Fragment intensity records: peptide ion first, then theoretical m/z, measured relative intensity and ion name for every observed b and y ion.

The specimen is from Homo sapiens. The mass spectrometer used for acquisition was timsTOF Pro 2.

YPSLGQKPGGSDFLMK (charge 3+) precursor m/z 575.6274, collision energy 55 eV
278.153 100 y2
348.155 48 b3
391.237 41 y3
461.239 50 b4
538.306 55 y4
540.281 73 y10^2+
646.320 27 b6
732.879 62 y14^2+
774.414 49 b7
797.386 52 y7
854.408 50 y8
951.460 99 y9
1079.555 24 y10
1207.614 13 y11
1377.719 25 y13

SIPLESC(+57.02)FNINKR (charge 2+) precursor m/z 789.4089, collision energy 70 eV
201.123 100 b2
417.257 60 y3
644.384 8 y5
791.452 55 y6
934.434 34 b8
951.483 38 y7
1038.515 32 y8
1167.557 50 y9
1280.642 91 y10
1377.694 58 y11

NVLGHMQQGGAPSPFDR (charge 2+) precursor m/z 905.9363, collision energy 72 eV
175.119 34 y1
214.119 49 b2
290.146 32 y2
327.203 30 b3
384.224 25 b4
437.214 15 y3
521.283 65 b5
534.267 100 y4
621.299 26 y5
652.324 54 b6
718.352 90 y6
780.382 14 b7
789.389 22 y7
846.410 35 y8
903.432 70 y9
908.441 9 b8
965.462 58 b9
1022.484 29 b10
1031.490 21 y10
1093.521 26 b11
1159.549 44 y11
1277.606 9 b13
1290.590 26 y12
1427.648 16 y13
1484.670 44 y14
1597.754 17 y15
1636.754 12 b16